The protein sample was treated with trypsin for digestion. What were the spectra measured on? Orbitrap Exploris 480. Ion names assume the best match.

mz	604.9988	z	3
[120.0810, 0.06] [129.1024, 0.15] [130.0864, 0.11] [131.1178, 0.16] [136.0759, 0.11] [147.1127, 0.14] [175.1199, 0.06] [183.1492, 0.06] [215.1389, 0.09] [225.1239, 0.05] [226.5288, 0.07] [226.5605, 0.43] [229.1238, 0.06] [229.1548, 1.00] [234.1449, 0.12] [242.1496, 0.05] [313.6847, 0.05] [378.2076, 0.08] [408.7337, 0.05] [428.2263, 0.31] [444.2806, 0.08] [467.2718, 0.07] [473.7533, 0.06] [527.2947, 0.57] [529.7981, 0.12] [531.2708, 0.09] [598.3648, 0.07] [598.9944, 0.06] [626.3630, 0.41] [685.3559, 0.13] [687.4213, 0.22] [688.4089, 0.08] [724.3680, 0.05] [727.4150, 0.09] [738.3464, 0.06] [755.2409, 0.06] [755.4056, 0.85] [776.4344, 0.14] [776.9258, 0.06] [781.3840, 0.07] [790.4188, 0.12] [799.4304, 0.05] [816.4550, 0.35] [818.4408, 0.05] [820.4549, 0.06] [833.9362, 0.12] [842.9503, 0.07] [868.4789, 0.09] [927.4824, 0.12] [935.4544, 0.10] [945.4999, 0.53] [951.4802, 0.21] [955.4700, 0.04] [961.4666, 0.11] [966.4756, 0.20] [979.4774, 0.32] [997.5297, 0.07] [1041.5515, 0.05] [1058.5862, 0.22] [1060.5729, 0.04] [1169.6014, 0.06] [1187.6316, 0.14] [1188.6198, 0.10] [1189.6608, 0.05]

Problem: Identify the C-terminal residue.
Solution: K (lysine).

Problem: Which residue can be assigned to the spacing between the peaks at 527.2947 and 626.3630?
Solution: The residue matching the gap of 99.0683 is valine (V), residue mass 99.0684.

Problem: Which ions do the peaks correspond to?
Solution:
- 147.1127: y1+
- 234.1449: y2+
- 444.2806: y4+
- 687.4213: y6+
- 816.4550: y7+
- 408.7337: y7++
- 945.4999: y8+
- 1058.5862: y9+
- 529.7981: y9++
- 1187.6316: y10+
- 428.2263: b4+
- 527.2947: b5+
- 626.3630: b6+
- 313.6847: b6++
- 755.4056: b7+
- 378.2076: b7++
- 868.4789: b8+
- 997.5297: b9+
- 685.3559: b12++
- 790.4188: b14++
- 833.9362: b15++
- 129.1024: y1-H2O+
- 130.0864: y1-NH3+
- 799.4304: y7-NH3+
- 927.4824: y8-H2O+
- 1041.5515: y9-NH3+
- 1169.6014: y10-H2O+
- 120.0810: b2-NH3++
- 598.3648: a6+
- 727.4150: a7+
- 598.9944: p-H2O+++

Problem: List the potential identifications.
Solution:
* RVGDVVEIEESRPLSK	firm, 99%

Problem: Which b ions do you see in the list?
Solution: b4, b5, b6, b7, b8, b9, b12, b14 and b15.

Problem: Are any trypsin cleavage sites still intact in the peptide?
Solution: Missed cleavage count: 1; located after R1.

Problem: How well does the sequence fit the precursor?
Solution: Since the calculated m/z is 604.9987, the error works out to +0.2 ppm.

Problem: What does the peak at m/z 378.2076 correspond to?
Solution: The identity of the m/z 378.2076 peak is b7++: the first 7 residues (RVGDVVE), charge 2+.